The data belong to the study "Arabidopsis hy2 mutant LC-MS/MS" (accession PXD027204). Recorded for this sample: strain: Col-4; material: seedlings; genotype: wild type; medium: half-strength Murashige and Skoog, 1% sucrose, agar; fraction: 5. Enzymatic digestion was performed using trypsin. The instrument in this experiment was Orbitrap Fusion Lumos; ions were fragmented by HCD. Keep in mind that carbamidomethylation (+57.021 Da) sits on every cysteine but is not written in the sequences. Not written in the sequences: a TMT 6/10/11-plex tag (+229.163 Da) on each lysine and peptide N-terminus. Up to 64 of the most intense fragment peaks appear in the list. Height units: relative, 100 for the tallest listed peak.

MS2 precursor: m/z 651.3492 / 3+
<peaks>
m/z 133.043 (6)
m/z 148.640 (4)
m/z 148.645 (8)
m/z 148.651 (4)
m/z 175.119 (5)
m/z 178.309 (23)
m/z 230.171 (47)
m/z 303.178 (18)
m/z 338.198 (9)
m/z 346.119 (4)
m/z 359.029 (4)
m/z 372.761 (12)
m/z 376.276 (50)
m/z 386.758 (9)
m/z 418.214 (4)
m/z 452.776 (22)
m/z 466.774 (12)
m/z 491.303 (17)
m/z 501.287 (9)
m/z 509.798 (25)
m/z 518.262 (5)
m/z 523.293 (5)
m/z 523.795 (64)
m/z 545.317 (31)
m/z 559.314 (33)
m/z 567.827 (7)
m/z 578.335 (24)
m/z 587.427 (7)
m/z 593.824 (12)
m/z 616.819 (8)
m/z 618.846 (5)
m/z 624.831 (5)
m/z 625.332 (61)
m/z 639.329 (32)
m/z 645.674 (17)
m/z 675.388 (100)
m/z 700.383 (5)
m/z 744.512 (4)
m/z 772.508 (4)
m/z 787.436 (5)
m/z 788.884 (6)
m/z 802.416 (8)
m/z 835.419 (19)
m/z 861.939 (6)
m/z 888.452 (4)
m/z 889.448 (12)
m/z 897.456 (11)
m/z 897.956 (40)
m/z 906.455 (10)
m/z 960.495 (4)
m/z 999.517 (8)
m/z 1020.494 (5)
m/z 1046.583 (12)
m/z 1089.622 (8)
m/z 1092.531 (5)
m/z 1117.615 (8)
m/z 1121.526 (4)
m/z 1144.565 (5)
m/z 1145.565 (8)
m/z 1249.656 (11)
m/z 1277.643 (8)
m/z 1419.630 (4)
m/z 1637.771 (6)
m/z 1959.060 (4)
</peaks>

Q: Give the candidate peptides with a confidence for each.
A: KGQCNACPSDK, 99%

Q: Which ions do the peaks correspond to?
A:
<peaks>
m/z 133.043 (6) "imm C(cam)"
m/z 148.640 (4) "n/a"
m/z 148.645 (8) "n/a"
m/z 148.651 (4) "n/a"
m/z 175.119 (5) "n/a"
m/z 178.309 (23) "n/a"
m/z 230.171 (47) "tag ion"
m/z 303.178 (18) "n/a"
m/z 338.198 (9) "y4++"
m/z 346.119 (4) "int. GQC"
m/z 359.029 (4) "n/a"
m/z 372.761 (12) "n/a"
m/z 376.276 (50) "y1+"
m/z 386.758 (9) "b3++"
m/z 418.214 (4) "y5++"
m/z 452.776 (22) "n/a"
m/z 466.774 (12) "b4++"
m/z 491.303 (17) "y2+"
m/z 501.287 (9) "n/a"
m/z 509.798 (25) "n/a"
m/z 518.262 (5) "n/a"
m/z 523.293 (5) "n/a"
m/z 523.795 (64) "b5++"
m/z 545.317 (31) "n/a"
m/z 559.314 (33) "b6++"
m/z 567.827 (7) "n/a"
m/z 578.335 (24) "y3+"
m/z 587.427 (7) "b1+"
m/z 593.824 (12) "n/a"
m/z 616.819 (8) "n/a"
m/z 618.846 (5) "n/a"
m/z 624.831 (5) "n/a"
m/z 625.332 (61) "n/a"
m/z 639.329 (32) "b7++"
m/z 645.674 (17) "p-NH3+++"
m/z 675.388 (100) "y4+"
m/z 700.383 (5) "n/a"
m/z 744.512 (4) "a3+"
m/z 772.508 (4) "b3+"
m/z 787.436 (5) "n/a"
m/z 788.884 (6) "b10++"
m/z 802.416 (8) "n/a"
m/z 835.419 (19) "y5+"
m/z 861.939 (6) "n/a"
m/z 888.452 (4) "y6-H2O+"
m/z 889.448 (12) "n/a"
m/z 897.456 (11) "n/a"
m/z 897.956 (40) "n/a"
m/z 906.455 (10) "y6+"
m/z 960.495 (4) "n/a"
m/z 999.517 (8) "n/a"
m/z 1020.494 (5) "y7+"
m/z 1046.583 (12) "b5+"
m/z 1089.622 (8) "a6+"
m/z 1092.531 (5) "n/a"
m/z 1117.615 (8) "b6+"
m/z 1121.526 (4) "n/a"
m/z 1144.565 (5) "n/a"
m/z 1145.565 (8) "n/a"
m/z 1249.656 (11) "a7+"
m/z 1277.643 (8) "b7+"
m/z 1419.630 (4) "n/a"
m/z 1637.771 (6) "n/a"
m/z 1959.060 (4) "n/a"
</peaks>

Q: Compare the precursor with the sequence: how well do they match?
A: Theory gives m/z 651.3481; the error is then +1.7 ppm.

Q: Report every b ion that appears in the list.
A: b1, b3, b4, b5, b6, b7 and b10.

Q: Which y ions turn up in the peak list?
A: y1, y2, y3, y4, y5, y6 and y7.